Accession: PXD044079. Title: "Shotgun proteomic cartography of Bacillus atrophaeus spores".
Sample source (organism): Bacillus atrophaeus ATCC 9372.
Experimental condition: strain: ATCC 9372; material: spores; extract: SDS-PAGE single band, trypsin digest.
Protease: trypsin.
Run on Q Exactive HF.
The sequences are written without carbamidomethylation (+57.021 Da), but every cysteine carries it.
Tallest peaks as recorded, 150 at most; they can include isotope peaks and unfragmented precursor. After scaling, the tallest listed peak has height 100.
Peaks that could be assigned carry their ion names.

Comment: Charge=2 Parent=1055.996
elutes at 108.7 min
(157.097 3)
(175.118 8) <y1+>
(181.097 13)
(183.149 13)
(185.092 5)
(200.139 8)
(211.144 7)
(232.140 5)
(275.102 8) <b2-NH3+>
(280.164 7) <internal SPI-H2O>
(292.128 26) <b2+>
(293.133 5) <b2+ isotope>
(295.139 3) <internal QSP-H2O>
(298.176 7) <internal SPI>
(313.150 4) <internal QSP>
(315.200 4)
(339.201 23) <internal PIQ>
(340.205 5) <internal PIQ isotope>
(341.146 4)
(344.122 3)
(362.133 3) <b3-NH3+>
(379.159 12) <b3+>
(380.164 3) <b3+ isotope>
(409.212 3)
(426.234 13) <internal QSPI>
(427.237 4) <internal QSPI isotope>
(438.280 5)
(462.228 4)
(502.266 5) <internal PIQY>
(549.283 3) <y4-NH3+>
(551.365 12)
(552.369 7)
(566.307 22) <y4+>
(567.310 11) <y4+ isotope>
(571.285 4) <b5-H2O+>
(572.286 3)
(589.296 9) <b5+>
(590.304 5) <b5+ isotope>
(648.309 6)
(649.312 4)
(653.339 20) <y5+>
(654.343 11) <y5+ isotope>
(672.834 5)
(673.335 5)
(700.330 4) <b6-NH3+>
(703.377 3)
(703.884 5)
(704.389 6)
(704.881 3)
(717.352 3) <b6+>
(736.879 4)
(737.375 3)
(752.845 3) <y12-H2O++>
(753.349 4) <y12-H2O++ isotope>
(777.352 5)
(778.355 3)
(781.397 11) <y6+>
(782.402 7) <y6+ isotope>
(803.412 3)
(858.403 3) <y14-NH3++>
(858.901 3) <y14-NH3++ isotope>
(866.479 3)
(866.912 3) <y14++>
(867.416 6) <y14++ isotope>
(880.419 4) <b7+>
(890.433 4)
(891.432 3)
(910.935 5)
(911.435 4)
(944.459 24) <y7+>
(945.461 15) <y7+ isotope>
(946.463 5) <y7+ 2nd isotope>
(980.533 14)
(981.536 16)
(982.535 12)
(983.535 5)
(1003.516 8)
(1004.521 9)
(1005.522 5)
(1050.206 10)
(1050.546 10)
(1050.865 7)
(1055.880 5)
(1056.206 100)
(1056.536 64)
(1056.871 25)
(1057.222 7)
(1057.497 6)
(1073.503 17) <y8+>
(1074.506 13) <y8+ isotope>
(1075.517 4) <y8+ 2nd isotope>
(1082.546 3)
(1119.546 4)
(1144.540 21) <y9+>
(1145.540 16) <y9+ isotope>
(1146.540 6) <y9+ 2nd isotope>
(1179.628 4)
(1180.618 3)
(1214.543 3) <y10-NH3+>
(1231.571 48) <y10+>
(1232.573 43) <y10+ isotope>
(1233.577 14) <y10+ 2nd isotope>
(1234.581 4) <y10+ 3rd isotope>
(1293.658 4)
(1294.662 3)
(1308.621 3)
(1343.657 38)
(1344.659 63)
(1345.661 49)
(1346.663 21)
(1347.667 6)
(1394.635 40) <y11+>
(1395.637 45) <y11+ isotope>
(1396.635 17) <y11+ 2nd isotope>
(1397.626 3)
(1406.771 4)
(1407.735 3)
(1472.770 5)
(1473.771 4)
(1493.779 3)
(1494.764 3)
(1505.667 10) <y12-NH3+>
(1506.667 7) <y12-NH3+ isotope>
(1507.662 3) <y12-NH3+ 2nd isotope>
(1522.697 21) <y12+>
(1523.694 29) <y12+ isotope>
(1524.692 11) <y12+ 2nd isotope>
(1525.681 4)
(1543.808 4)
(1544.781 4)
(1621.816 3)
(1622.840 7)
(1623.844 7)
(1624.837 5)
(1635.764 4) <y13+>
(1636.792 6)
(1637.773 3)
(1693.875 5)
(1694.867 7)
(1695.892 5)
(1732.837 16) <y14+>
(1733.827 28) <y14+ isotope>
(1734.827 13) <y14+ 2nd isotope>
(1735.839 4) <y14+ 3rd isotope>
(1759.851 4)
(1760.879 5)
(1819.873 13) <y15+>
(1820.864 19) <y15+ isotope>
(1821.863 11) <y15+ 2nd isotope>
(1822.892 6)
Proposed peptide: YQSPIQYSAEYQSPFFR (very high)
PTMs: none
Elemental formula: C99H135N23O29
Calculated mass: 2109.9796 Da
Intensity explained: 51%
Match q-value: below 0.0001
Species: Bacillus atrophaeus
Order not fixed by the main ion series: Y1-Q2, P14-F16
Probable co-eluting peptide: RPAILPMSNPTNLSEAKPQDLIEWTEGR (3+, m/z 1055.21): y2+ 232.140, b4+ 438.280, y4+ 462.228, b5+ 551.365, y5+ 648.309, y6+ 777.352, y7+ 890.433, b9+ 980.533, y8+ 1003.516, y11+ 1343.657